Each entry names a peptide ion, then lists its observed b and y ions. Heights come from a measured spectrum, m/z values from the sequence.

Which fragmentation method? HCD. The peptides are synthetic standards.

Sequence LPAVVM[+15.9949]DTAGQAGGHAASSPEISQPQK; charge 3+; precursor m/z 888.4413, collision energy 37
147.113 7 y1
211.144 33 b2
275.171 9 y2
282.181 59 b3
372.224 100 y3
381.250 24 b4
480.318 8 b5
500.283 2 y4
587.315 17 y5
700.399 5 y6
711.346 6 b15++
746.864 3 b16++
747.371 3 y15++
782.383 4 b17++
782.889 3 y16++
875.429 5 y18++
910.948 2 y19++
926.494 16 y8
961.472 4 y20++
982.463 5 b21++
1018.985 3 y21++
1082.521 2 b23++
1092.503 3 y22++
1100.558 10 y10
1171.595 14 y11
1242.632 11 y12
1379.691 4 y13
1492.721 2 b16
1493.734 6 y15
1564.771 4 y16

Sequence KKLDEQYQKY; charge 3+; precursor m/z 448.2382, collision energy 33
129.102 100 b2++
182.081 29 y1
243.158 2 b4++
257.197 5 b2
301.153 3 y4++
307.679 13 b5++
310.176 46 y2
365.182 1 y5++
370.281 4 b3
371.708 2 b6++
438.235 10 y3
453.240 2 b7++
485.308 6 b4
601.298 11 y4
614.351 6 b5
742.409 4 b6
905.473 2 b7
1033.531 1 b8

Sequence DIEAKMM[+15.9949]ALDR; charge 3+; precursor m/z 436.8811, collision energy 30
175.119 59 y1
229.118 43 b2
279.150 2 b5++
290.146 22 y2
358.161 3 b3
403.230 24 y3
440.723 81 y7++
474.267 64 y4
476.241 76 y8++
540.762 72 y9++
621.302 57 y5
688.333 100 b6
752.343 91 y6
880.438 16 y7

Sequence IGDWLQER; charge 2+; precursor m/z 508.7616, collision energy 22
171.113 35 b2
175.119 8 y1
286.140 31 b3
304.162 14 y2
366.195 5 y5++
423.709 14 y6++
432.220 50 y3
452.220 4 y7++
472.219 22 b4
545.304 59 y4
585.303 15 b5
713.362 6 b6
731.383 39 y5
842.404 3 b7
846.410 50 y6
903.432 100 y7

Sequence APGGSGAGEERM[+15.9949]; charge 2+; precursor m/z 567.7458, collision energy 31
166.053 1 y1
169.097 11 b2
226.119 4 b3
283.140 4 b4
322.154 2 y2
370.172 3 b5
427.194 3 b6
451.197 6 y3
485.223 1 b11++
498.231 2 b7
532.227 100 y11++
580.240 2 y4
637.261 13 y5
708.298 6 y6
765.320 12 y7
852.352 7 y8
909.373 9 y9
966.395 31 y10
1063.447 3 y11

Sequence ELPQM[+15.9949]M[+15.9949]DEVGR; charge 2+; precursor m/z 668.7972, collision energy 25
232.140 2 y2
243.134 2 b2
547.734 100 y9++
722.314 1 y6
869.349 2 y7
1094.460 3 y9

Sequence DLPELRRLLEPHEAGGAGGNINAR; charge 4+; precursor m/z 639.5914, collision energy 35
175.119 47 y1
229.118 16 b2
237.145 3 y4++
246.156 18 y2
294.167 3 y5++
322.677 2 y6++
351.188 4 y7++
360.199 64 y3
386.707 3 y8++
412.575 2 b10+++
440.754 7 b7++
443.728 2 y10++
473.283 35 y4
479.247 2 y11++
490.612 62 b12+++
533.626 95 b13+++
553.838 8 b9++
557.306 53 b14+++
576.313 38 b15+++
587.326 22 y5
595.320 72 b16+++
612.297 4 y13++
618.359 81 b10++
618.999 17 b17+++
638.006 11 b18+++
644.347 35 y6
657.013 6 b19+++
660.824 8 y14++
666.885 60 b11++
695.027 4 b20+++
701.051 2 y20+++
701.369 100 y7
735.415 75 b12++
772.406 19 y8
776.416 8 y22+++
799.936 16 b13++
829.427 21 y9
835.455 8 b14++
863.965 6 b15++
886.449 51 y10
892.476 18 b16++
927.995 6 b17++
956.505 2 b18++
957.486 30 y11
985.016 6 b19++
1042.038 5 b20++
1086.529 5 y12